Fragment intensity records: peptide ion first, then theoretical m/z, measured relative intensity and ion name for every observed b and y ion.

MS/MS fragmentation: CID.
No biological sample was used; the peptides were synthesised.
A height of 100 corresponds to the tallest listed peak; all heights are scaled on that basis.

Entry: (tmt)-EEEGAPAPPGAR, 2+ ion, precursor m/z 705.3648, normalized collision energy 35
359.21 19 b1
400.23 4 y4
461.74 2 y10++
488.26 30 b2
497.28 35 y5
568.32 3 y6
617.30 44 b3
665.37 73 y7
674.32 38 b4
736.41 10 y8
745.36 77 b5
793.43 68 y9
842.41 16 b6
913.45 100 b7
922.47 41 y10
1010.50 3 b8
1051.52 30 y11
1164.57 2 b10
1235.61 12 b11

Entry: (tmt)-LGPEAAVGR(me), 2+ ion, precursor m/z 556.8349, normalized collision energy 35
189.13 7 y1
246.16 2 y2
343.25 41 b1
345.22 2 y3
400.28 23 b2
416.26 6 y4
487.30 40 y5
497.33 2 b3
616.34 2 y6
626.37 35 b4
697.41 18 b5
713.39 31 y7
768.45 33 b6
770.42 100 y8
867.51 30 b7
924.54 35 b8

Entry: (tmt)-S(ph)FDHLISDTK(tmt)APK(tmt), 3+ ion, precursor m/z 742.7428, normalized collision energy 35
272.69 2 y3++
376.28 29 y1
397.17 3 b1
398.67 3 b4++
451.32 5 y4++
455.21 2 b5++
473.33 22 y2
501.84 70 y5++
511.75 3 b6++
544.24 12 b2
555.27 7 b7++
559.35 7 y6++
602.87 18 y7++
612.78 9 b8++
659.26 25 b3
663.30 8 b9++
715.95 100 y9++
784.48 50 y10++
796.32 6 b4
842.00 10 y11++
877.45 7 b11++
901.62 8 y4
909.41 6 b5
915.53 14 y12++
925.98 8 b12++
1002.67 10 y5
1022.49 2 b6
1109.52 7 b7
1204.73 1 y7
1224.55 5 b8
1317.81 1 y8
1325.60 4 b9

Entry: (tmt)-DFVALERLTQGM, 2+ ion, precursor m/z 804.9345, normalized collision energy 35
335.14 3 y3
345.20 62 b1
436.19 6 y4
492.27 50 b2
509.77 4 y9++
530.80 21 b7++
587.35 5 b8++
591.33 63 b3
637.87 11 b9++
662.37 70 b4
701.90 60 b10++
705.37 60 y6
730.41 49 b11++
775.46 46 b5
834.41 26 y7
904.50 56 b6
947.50 25 y8
1018.53 100 y9
1060.60 11 b7
1117.60 43 y10
1173.68 5 b8
1264.67 77 y11
1274.73 6 b9
1459.81 1 b11

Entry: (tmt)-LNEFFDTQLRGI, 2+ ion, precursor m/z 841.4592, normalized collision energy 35
343.25 17 b1
344.21 8 y6++
345.22 6 y3
457.30 6 b2
458.31 6 y4
548.79 6 y9++
586.37 25 y5
613.31 25 y10++
670.34 37 y11++
687.41 100 y6
733.41 29 b4
747.40 46 b10++
775.91 85 b11++
802.44 10 y7
880.48 12 b5
949.51 8 y8
995.50 94 b6
1096.55 21 b7
1224.61 10 b8
1225.62 10 y10
1337.69 6 b9
1339.66 15 y11

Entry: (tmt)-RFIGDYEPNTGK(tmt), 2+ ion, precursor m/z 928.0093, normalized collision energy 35
376.28 4 y1
386.27 3 b1
433.30 4 y2
533.34 1 b2
534.34 5 y3
646.42 2 b3
648.39 2 y4
661.34 1 b9++
703.45 2 b4
740.38 1 b11++
745.44 49 y5
818.47 100 b5
874.48 9 y6
981.54 3 b6
1037.55 90 y7
1110.58 25 b7
1152.57 2 y8
1209.59 3 y9
1321.67 2 b9
1322.68 3 y10
1422.72 2 b10
1469.75 5 y11
1479.74 2 b11

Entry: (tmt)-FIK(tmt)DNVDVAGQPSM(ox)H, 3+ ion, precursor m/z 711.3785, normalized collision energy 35
303.11 2 y2
377.24 2 b1
424.29 3 b3++
481.81 21 b4++
487.20 13 y4
490.32 2 b2
538.83 6 b5++
585.76 1 y11++
588.36 5 b6++
643.28 5 y12++
645.88 31 b7++
672.28 4 y6
695.41 19 b8++
730.93 18 b9++
743.31 2 y7
759.44 15 b10++
823.47 100 b11++
842.38 6 y8
847.58 1 b3
872.00 3 b12++
878.45 2 y14++
915.51 15 b13++
957.41 8 y9
962.61 3 b4
989.03 17 b14++
1170.52 3 y11
1175.72 1 b6
1645.93 2 b11

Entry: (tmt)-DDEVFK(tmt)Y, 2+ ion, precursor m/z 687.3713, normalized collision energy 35
345.20 20 b1
393.24 35 y4++
457.76 1 y5++
460.22 69 b2
515.28 4 y6++
539.34 17 y2
589.27 47 b3
596.83 100 b6++
785.48 23 y4
835.40 12 b5
914.52 50 y5
1029.55 21 y6

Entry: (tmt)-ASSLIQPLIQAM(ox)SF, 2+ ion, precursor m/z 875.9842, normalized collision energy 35
400.15 3 y3
471.19 4 y4
475.27 2 b3
588.36 7 b4
599.25 21 y5
701.44 54 b5
712.33 8 y6
825.42 6 y7
829.50 100 b6
922.47 81 y8
926.55 1 b7
1039.63 15 b8
1050.53 43 y9
1152.72 61 b9
1163.61 4 y10
1276.70 1 y11
1280.78 14 b10
1351.81 7 b11

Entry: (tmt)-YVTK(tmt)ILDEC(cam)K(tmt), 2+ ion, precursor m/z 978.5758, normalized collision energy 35
376.28 6 y1
393.23 7 b1
492.30 8 b2
536.31 17 y2
593.35 4 b3
646.40 8 b7++
665.35 73 y3
682.40 4 y7++
710.93 4 b8++
732.93 8 y8++
780.38 20 y4
782.46 14 y9++
790.94 3 b9++
893.46 23 y5
950.61 23 b4
1006.54 12 y6
1063.69 17 b5
1176.78 17 b6
1291.80 100 b7
1363.80 7 y7
1420.85 17 b8
1464.85 12 y8
1563.92 12 y9
1580.88 4 b9

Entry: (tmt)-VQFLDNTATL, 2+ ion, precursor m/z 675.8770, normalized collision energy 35
233.15 33 y2
304.19 4 y3
329.24 4 b1
457.30 15 b2
519.28 30 y5
604.37 7 b3
634.30 19 y6
717.45 19 b4
832.48 7 b5
894.46 4 y8
946.52 11 b6
1022.52 4 y9
1047.57 19 b7
1118.60 100 b8

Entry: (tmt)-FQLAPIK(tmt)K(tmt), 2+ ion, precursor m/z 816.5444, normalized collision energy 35
376.28 17 y1
377.24 16 b1
472.34 9 y4++
505.30 28 b2
507.86 6 y5++
564.40 6 y6++
618.38 31 b3
628.43 19 y7++
628.91 8 b7++
689.42 67 b4
733.53 18 y2
786.47 10 b5
846.62 3 y3
899.56 7 b6
943.67 100 y4
1014.71 30 y5
1127.79 20 y6
1255.85 11 y7
1256.81 15 b7